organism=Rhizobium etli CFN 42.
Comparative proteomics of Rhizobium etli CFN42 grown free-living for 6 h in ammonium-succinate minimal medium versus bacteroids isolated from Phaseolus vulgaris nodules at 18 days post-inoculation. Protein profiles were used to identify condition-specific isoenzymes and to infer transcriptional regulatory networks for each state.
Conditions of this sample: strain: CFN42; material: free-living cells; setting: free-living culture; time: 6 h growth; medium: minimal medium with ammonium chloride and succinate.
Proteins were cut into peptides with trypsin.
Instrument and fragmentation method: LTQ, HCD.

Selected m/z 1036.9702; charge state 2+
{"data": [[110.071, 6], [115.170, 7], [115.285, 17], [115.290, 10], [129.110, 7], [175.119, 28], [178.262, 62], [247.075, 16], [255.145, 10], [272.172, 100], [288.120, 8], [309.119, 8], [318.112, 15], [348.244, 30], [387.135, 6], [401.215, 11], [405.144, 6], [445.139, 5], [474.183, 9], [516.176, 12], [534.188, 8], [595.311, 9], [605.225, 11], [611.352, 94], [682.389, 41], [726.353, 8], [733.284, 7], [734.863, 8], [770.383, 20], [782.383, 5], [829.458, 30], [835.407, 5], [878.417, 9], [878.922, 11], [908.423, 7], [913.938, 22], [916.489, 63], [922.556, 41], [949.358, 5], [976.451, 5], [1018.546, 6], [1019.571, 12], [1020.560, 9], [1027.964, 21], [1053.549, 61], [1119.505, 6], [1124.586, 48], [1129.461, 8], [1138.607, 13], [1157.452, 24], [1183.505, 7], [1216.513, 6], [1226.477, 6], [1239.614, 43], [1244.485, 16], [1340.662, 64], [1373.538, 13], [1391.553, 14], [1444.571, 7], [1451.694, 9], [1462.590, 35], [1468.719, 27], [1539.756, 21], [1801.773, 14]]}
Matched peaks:
175.119  y1+ +R
272.172  y2+ +P
401.215  y3+ +E
611.352  y5+ +PL
682.389  y6+ +A
829.458  y7+ +F
916.489  y8+ +S
1053.549  y9+ +H
1124.586  y10+ +A
1239.614  y11+ +D
1340.662  y12+ +T
1468.719  y13+ +Q
734.863  y13++
1539.756  y14+ +A
770.383  y14++
878.417  y16++ +SE
913.938  y17++ +A
247.075  b2+ +MD
318.112  b3+ +A
405.144  b4+ +S
534.188  b5+ +E
605.225  b6+ +A
733.284  b7+ +Q
949.358  b9+ +TD
1157.452  b11+ +AH
1244.485  b12+ +S
1391.553  b13+ +F
1462.590  b14+ +A
1801.773  b17+ +PLE
255.145  y2-NH3+
1451.694  y13-NH3+
726.353  y13-NH3++
387.135  b4-H2O+
516.176  b5-H2O+
1226.477  b12-H2O+
1373.538  b13-H2O+
1444.571  b14-H2O+
1129.461  a11+
1027.964  precursor-H2O++
288.120  ASE internal
110.071  imm H
878.922  y16++ 13C
Match: MDASEAQTDAHSFAPLEPR
Confidence: very strong, 99%
Modifications: none
Calculated monoisotopic mass: 2071.9269 Da
Error: -0.5 ppm
Matched intensity: 77%
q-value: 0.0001
Protein's organism: Rhizobium etli
Neutral mass: 2071.926 Da
Order taken from the database: M1-D2, P15-L16